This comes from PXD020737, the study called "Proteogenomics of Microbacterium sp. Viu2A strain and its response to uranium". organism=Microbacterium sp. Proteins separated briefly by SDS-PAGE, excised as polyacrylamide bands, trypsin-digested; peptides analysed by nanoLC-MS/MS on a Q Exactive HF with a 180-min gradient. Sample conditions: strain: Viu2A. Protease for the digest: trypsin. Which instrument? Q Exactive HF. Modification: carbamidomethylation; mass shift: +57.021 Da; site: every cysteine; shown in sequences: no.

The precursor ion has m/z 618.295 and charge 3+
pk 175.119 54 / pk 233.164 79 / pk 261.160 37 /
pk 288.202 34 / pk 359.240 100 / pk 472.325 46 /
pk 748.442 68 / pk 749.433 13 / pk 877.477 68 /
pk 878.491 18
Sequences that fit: {"FIDDQDNGAEEFLALR": 0.90}
Molecular formula: C81H121N21O29
Matched intensity: 94%
Cleavages seen: 7 of 15
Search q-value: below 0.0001
Ions assigned: 175.119 = y1, 288.202 = y2, 359.240 = y3, 472.325 = y4, 748.442 = y6, 877.477 = y7, 261.160 = b2, 233.164 = a2